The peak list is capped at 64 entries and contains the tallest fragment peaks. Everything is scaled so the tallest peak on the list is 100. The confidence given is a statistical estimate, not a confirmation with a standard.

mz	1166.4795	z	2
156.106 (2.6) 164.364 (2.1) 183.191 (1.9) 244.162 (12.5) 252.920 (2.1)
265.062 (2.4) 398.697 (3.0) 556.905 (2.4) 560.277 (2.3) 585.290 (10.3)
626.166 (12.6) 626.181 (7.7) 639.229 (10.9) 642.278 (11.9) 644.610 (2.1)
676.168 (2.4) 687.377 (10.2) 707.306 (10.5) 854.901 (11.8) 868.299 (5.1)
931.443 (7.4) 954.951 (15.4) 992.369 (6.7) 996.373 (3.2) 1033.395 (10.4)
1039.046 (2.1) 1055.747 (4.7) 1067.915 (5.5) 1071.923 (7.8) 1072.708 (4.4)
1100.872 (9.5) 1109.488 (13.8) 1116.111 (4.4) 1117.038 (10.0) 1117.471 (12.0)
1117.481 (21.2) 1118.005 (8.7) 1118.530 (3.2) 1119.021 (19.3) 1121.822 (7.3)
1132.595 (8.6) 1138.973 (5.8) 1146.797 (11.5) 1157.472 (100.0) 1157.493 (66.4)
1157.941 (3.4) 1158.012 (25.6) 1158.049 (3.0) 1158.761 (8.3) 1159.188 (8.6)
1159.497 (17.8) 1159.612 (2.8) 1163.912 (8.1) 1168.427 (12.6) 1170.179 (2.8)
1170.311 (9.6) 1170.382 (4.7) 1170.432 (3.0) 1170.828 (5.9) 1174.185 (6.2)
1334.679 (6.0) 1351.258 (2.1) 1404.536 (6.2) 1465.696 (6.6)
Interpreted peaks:
* 244.162 = y2
* 626.166 = b5
* 868.299 = b7
* 996.373 = b8
* 1117.481 = precursor-H3PO4++
* 1157.472 = precursor-H2O++
* 1404.536 = b12
Sequence: EES[Phospho]AEELQAAEHPDEVEDPK
Probability: 0.90
Alternative assignments: nothing close
Modified residues: phosphorylation on S3
Precursor mass error: +0.7 ppm
Matched intensity: 25%
Bond coverage: 5 of 19
Neutral mass: 2330.944 Da
Residues whose order the peaks leave open: E1-E5, E6-L7, A9-H12, P13-D18, P19-K20

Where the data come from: Sample organism: Homo sapiens. Conditions of this sample: strain: HEK293T; material: cell lysate; extract: TiO2 phosphopeptide enrichment; genotype: GFP only (control). The proteins were cleaved with trypsin.